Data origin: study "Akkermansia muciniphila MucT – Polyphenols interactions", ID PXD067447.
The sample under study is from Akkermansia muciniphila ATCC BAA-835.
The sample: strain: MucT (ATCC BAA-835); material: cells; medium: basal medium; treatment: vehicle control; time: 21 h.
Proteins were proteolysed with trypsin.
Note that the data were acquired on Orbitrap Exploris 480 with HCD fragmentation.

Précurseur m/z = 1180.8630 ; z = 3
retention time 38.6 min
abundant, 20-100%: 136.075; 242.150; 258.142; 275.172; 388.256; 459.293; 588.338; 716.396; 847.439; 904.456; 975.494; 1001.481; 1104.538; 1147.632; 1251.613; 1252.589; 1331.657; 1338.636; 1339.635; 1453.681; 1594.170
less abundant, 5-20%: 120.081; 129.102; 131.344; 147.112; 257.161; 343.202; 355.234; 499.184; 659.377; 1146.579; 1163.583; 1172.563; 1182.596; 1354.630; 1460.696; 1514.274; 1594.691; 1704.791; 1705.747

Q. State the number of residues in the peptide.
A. Its length is 32 residues.

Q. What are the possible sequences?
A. GAILTEEEFRNAEDEYGYDSFEAGMGAEAIQK [secure]

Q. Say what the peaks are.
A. 120.081 immonium F; 129.102 y1-H2O; 136.075 immonium Y; 147.112 y1; 242.150 b3; 257.161 y2-H2O; 258.142 y2-NH3; 275.172 y2; 355.234 b4; 388.256 y3; 459.293 y4; 499.184 int YGYD; 588.338 y5; 659.377 y6; 716.396 y7; 847.439 y8; 904.456 y9; 975.494 y10; 1104.538 y11; 1146.579 b10; 1251.613 y12; 1331.657 b12; 1338.636 y13; 1339.635 y13 13C; 1453.681 y14; 1460.696 b13; 1704.791 b15